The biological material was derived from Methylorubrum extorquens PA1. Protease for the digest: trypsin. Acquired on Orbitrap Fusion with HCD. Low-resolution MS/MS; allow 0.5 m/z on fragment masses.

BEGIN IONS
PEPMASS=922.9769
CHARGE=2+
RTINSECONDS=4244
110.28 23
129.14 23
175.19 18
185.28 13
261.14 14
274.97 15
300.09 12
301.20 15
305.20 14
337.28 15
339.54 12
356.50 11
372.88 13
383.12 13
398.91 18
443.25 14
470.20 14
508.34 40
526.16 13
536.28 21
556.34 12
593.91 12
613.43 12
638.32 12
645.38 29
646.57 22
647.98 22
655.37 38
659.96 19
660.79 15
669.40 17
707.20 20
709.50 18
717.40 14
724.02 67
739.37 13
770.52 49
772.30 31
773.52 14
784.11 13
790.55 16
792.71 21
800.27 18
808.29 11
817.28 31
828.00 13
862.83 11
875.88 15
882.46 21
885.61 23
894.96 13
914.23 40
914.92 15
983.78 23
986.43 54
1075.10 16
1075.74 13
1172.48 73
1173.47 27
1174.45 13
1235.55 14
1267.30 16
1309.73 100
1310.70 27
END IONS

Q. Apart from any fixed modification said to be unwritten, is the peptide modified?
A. No modifications to list.

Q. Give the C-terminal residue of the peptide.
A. Arginine [R].

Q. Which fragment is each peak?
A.
110.28	imm H
175.19	y1
185.28	a2
300.09	b3
305.20	y2-NH3
443.25	y7 2+
508.34	a5
536.28	b5
556.34	y4
645.38	a6 or b11 2+
655.37	b6-H2O or y10 2+
669.40	y5
724.02	y11 2+
770.52	y6
817.28	y13 2+
885.61	y7
914.23	p-H2O 2+
986.43	y8
1172.48	y9
1173.47	y9 isotope
1309.73	y10
1310.70	y10 isotope

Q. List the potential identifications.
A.
* VLSVHHWTDTLFSFR: very strong, 99%

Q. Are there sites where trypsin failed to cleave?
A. Zero.

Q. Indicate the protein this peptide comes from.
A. Ferredoxin--NADP reductase (BK022_03885, A0A1S1P9M5), residues 9 to 23; the same sequence is also encoded elsewhere (other genes: 1).

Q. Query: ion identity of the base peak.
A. m/z 1309.73 is due to y10, that is, the last 10 residues (HWTDTLFSFR), charge 1+.